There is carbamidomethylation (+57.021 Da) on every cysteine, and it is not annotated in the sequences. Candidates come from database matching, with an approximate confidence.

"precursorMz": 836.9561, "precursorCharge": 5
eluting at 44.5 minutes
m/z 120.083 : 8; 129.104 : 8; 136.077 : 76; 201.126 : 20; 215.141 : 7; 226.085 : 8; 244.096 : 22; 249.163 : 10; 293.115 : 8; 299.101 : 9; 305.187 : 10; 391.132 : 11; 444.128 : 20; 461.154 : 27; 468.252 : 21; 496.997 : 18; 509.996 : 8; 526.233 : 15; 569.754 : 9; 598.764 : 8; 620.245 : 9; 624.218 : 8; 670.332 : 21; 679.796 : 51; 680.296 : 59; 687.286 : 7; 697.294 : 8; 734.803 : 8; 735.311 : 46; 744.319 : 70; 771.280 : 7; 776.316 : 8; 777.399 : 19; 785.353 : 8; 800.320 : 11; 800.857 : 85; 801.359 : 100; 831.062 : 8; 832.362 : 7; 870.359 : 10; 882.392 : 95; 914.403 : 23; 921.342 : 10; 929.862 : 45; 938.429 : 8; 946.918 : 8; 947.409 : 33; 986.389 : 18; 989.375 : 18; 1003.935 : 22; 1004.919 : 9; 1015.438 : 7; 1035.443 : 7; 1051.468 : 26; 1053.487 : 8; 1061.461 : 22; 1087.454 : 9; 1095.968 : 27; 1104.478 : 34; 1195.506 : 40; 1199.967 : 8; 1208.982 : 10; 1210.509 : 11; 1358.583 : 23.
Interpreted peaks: 120.083 -> F immonium, 129.104 -> y1-H2O+, 136.077 -> Y immonium, 201.126 -> int IS, 244.096 -> int DQ, 293.115 -> int EY, 305.187 -> y3+, 391.132 -> int DQM(ox), 468.252 -> y4+, 526.233 -> y9++, 569.754 -> y10++, 670.332 -> y6+, 679.796 -> y12++, 680.296 -> y12++ isotope, 735.311 -> b12-NH3++, 744.319 -> y13++, 785.353 -> y7+, 800.857 -> y14++, 801.359 -> y14++ isotope, 882.392 -> y15++, 914.403 -> y8+, 946.918 -> y16++, 1003.935 -> y17++, 1051.468 -> y9+, 1095.968 -> y19-NH3++, 1104.478 -> y19++, 1195.506 -> y11+, 1358.583 -> y12+
Matches:
#1 GKNYYFVSHDQM(ox)MQDISNNEYLEYGSHEDAMYGTK | 50%
#2 GKNYYFVSHDQMM(ox)QDISNNEYLEYGSHEDAMYGTK | 40%
Taxon: Homo sapiens
Measured neutral mass: 4179.744 Da

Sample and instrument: Source species: Homo sapiens. Method used for fragmentation: HCD.